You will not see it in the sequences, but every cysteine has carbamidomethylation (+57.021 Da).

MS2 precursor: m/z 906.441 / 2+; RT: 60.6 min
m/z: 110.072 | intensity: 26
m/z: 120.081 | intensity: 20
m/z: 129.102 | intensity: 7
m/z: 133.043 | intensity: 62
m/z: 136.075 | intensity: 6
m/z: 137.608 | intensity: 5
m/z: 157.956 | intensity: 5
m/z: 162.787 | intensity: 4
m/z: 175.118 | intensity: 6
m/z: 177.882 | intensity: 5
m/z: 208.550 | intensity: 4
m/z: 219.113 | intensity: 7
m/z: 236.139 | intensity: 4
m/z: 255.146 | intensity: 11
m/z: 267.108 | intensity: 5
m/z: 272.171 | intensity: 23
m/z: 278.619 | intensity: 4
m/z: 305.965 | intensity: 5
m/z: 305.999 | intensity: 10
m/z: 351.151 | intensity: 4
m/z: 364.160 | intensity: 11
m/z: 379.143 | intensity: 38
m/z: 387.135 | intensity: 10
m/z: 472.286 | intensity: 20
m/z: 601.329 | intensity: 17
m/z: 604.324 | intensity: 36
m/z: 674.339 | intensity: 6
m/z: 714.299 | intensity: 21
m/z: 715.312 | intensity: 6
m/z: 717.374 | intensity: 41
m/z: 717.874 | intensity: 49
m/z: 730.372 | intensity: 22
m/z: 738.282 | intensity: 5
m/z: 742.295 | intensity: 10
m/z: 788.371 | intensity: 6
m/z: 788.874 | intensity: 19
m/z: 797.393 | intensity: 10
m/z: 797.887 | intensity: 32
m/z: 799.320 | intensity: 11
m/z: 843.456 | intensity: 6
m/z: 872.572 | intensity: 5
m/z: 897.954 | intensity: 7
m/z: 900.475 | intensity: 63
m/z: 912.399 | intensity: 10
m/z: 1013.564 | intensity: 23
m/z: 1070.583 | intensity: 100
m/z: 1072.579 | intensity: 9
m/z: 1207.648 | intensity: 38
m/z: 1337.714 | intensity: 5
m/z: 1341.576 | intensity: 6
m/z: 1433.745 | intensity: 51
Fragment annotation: y1 = 175.118, y2 = 272.171, y4 = 472.286, y5 = 601.329, y6 = 730.372, y7 = 843.456, y8 = 900.475, y9 = 1013.564, y10 = 1070.583, y11 = 1207.648, y11++ = 604.324, y13 = 1433.745, y13++ = 717.374, y14++ = 797.393, b2 = 219.113, b3 = 379.143, b6 = 742.295, b7 = 799.320, b8 = 912.399, y2-NH3 = 255.146, y14-H2O++ = 788.371, y14-NH3++ = 788.874, a3 = 351.151, a6 = 714.299, int(EH) = 267.108, int(PEH) = 364.160, int(CPE) = 387.135, immonium H = 110.072, immonium F = 120.081, immonium C(cam) = 133.043, y13++ iso1 = 717.874
ID: FACPEHGIGIEELSPR
How sure: very strong
Mods: only the fixed ones | Calculated monoisotopic mass: 1810.8672 Da | Share of listed intensity explained: 85% | Cleavages seen: 12 of 15 | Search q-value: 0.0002 | From protein: UvrABC system protein A (uvrA, Q180Q9) | Measured neutral mass: 1810.867 Da | Order not shown by the fragments: F1-A2, P4-E5, L13-S14

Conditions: Species of origin: Clostridioides difficile 630. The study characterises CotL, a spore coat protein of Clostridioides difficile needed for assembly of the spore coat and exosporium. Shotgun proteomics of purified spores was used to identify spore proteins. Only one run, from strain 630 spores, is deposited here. Sample details: strain: 630; material: spores; extract: total spore proteins, urea 8 M. Proteins were digested with trypsin. Run on Q Exactive HF, fragmented with HCD.